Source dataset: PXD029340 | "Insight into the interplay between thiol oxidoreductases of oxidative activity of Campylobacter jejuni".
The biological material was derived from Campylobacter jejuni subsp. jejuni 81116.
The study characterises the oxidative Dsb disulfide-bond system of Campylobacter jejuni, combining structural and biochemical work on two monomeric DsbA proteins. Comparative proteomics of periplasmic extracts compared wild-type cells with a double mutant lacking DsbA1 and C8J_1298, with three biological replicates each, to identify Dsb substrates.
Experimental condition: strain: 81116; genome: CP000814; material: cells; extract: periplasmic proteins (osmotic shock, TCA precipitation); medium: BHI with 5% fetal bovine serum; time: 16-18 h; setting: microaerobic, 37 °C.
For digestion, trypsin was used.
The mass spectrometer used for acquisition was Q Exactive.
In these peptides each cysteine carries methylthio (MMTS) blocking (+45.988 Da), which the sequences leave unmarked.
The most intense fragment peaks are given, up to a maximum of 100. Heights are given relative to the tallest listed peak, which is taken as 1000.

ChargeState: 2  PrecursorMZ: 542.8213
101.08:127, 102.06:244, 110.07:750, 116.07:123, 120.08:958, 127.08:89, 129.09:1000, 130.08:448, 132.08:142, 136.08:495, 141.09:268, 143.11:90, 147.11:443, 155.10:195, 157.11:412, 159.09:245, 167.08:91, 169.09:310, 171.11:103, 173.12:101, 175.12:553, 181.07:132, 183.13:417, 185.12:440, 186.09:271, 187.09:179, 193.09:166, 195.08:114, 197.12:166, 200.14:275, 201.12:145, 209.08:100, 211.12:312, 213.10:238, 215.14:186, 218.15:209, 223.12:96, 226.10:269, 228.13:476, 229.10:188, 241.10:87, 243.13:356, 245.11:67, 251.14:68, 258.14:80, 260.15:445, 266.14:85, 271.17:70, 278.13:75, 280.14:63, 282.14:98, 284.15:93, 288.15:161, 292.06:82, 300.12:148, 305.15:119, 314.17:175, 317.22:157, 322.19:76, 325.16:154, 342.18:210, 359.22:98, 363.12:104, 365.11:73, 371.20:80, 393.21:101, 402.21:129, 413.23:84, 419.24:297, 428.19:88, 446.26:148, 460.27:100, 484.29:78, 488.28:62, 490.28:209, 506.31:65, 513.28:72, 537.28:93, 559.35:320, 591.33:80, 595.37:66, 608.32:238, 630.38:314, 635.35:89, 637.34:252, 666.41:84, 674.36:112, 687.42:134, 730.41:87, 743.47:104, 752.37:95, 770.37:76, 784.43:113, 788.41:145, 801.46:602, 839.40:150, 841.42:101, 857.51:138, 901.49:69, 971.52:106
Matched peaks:
147.11 → y1 +K
218.15 → y2 +A
317.22 → y3 +V
446.26 → y4 +E
559.35 → y5 +L
630.38 → y6 +A
743.47 → y7 +L
857.51 → y8 +N
228.13 → b2 +LN
342.18 → b3 +N
271.17 → y5-H2O++
200.14 → a2
102.06 → E immonium
First choice: LNNLALEVAK
Est. probability: 0.90
Mods: none
Formula: C48H85N13O15
Theoretical neutral mass: 1083.6288 Da
Explained intensity: 16%
From protein: Aminodeoxyfutalosine nucleosidase (pfs, Q0PC20)
Position in protein: 126-135
Taxon: Campylobacter jejuni
Order taken from the database: L1-N2